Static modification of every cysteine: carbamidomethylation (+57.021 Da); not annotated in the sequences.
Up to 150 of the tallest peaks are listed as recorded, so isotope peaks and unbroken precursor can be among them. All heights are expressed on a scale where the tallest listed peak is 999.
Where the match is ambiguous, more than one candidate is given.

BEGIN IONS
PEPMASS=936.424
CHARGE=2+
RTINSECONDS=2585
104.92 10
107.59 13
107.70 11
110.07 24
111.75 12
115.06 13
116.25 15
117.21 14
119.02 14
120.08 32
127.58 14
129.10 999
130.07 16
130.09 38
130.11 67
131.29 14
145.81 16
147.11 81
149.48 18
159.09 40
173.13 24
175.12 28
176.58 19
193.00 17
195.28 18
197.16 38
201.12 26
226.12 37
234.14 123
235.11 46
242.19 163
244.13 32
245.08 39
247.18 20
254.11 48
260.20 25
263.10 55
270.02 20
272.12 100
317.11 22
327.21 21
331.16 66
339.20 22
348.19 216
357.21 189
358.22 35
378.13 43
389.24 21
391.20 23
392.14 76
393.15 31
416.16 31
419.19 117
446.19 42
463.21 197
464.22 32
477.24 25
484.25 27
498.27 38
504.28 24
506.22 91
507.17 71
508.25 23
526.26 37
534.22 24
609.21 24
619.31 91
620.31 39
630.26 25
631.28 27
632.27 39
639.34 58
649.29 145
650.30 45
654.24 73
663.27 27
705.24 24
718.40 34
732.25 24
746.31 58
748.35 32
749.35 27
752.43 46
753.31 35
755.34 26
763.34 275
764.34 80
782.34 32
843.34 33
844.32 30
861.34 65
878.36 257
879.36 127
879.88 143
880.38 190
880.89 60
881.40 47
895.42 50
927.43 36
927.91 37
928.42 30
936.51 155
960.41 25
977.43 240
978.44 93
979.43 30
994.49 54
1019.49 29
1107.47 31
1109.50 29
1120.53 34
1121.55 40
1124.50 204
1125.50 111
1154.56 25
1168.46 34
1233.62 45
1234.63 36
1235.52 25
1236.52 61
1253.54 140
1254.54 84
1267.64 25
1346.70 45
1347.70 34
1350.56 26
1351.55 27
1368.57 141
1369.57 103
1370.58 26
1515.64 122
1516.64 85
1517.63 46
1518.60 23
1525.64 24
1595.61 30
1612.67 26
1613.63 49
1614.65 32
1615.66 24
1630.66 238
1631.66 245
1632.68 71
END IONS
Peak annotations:
- 120.08: F immonium
- 129.10: y1-H2O
- 130.09: y1-NH3
- 130.11: y1-H2O iso1
- 147.11: y1
- 159.09: W immonium
- 234.14: y2
- 235.11: int(DF-CO)
- 242.19: b2
- 244.13: int(KD)
- 245.08: int(DE)
- 263.10: int(DF)
- 317.11: int(DNS)
- 331.16: y3-NH3
- 339.20: b3-H2O
- 348.19: y3
- 357.21: b3
- 358.22: b3 iso1
- 378.13: int(DFD)
- 391.20: int(KDF)
- 392.14: int(FDE)
- 393.15: int(FDE) iso1
- 416.16: int(DNW)
- 446.19: y4-NH3
- 463.21: y4
- 464.22: y4 iso1
- 504.28: b4
- 506.22: int(KDFD)
- 507.17: int(DFDE)
- 619.31: b5
- 620.31: b5 iso1
- 631.28: y5-H2O
- 632.27: y5-NH3
- 649.29: y5
- 650.30: y5 iso1
- 746.31: y6-NH3
- 748.35: b6
- 749.35: b6 iso1
- 763.34: y6
- 764.34: y6 iso1
- 861.34: y7-NH3
- 878.36: y7
- 879.36: y7 iso1
- 879.88: y14^2+
- 880.38: y14^2+ iso1
- 880.89: y14^2+ iso2
- 895.42: b7
- 927.91: prec-NH3^2+
- 928.42: prec-NH3^2+ iso1
- 960.41: y8-NH3
- 977.43: y8
- 978.44: y8 iso1
- 994.49: b8
- 1107.47: y9-NH3
- 1109.50: b9
- 1124.50: y9
- 1125.50: y9 iso1
- 1236.52: y10-NH3
- 1253.54: y10
- 1254.54: y10 iso1
- 1350.56: y11-H2O
- 1351.55: y11-NH3
- 1368.57: y11
- 1369.57: y11 iso1
- 1370.58: y11 iso2
- 1515.64: y12
- 1516.64: y12 iso1
- 1517.63: y12 iso2
- 1613.63: y13-NH3
- 1614.65: y13-NH3 iso1
- 1615.66: y13-NH3 iso2
- 1630.66: y13
- 1631.66: y13 iso1
- 1632.68: y13 iso2
Suggested sequence: IKDFDEFVDNWDNSK, 99%
PTMs: none
Molecular formula: C84H118N20O29
Monoisotopic mass: 1870.8374 Da
Explained intensity: 76%
Bonds covered: 14 of 14
Order taken from the database: none

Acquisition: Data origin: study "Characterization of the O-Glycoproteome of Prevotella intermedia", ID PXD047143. The sample analysed here came from Prevotella intermedia ATCC 25611 = DSM 20706. The sample: strain: ATCC 25611. Protease used: trypsin. Recorded on Orbitrap Fusion Lumos.